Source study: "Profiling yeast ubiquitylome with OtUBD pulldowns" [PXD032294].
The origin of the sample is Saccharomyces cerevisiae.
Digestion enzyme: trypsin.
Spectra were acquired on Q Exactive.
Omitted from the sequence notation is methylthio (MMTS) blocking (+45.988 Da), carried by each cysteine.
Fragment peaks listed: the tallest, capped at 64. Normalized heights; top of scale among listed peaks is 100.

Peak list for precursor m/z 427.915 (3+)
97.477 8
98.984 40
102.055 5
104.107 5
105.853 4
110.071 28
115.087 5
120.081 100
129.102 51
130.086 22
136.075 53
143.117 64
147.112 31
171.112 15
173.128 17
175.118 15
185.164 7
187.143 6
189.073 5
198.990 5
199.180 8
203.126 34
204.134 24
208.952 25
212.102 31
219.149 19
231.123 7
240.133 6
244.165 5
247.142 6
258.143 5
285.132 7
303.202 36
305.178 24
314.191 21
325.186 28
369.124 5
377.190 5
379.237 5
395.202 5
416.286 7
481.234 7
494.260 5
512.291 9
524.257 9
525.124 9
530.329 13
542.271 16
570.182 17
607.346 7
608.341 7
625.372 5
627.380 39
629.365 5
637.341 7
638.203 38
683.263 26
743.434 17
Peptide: EKHFIPNIVGK 99%
Theoretical neutral mass: 1280.7241 Da; Protein: Putative zinc metalloprotease TRE2 (TRE2, Q08693); Species: Saccharomyces cerevisiae; Measured neutral mass: 1280.723 Da; Order not shown by the fragments: E1-K2
Peaks accounted for:
97.477 8 none
98.984 40 none
102.055 5 a1
104.107 5 none
105.853 4 none
110.071 28 H immonium
115.087 5 none
120.081 100 F immonium
129.102 51 y1-H2O
130.086 22 y1-NH3
136.075 53 none
143.117 64 none
147.112 31 y1
171.112 15 none
173.128 17 none
175.118 15 none
185.164 7 none
187.143 6 none
189.073 5 none
198.990 5 none
199.180 8 none
203.126 34 none
204.134 24 y2
208.952 25 none
212.102 31 none
219.149 19 none
231.123 7 none
240.133 6 b2-H2O
244.165 5 none
247.142 6 none
258.143 5 b2
285.132 7 none
303.202 36 y3
305.178 24 none
314.191 21 y6++
325.186 28 int(IPN)
369.124 5 none
377.190 5 b3-H2O
379.237 5 none
395.202 5 b3
416.286 7 y4
481.234 7 none
494.260 5 none
512.291 9 none
524.257 9 b4-H2O
525.124 9 none
530.329 13 y5
542.271 16 b4
570.182 17 none
607.346 7 none
608.341 7 none
625.372 5 none
627.380 39 y6
629.365 5 none
637.341 7 b5-H2O
638.203 38 none
683.263 26 none
743.434 17 none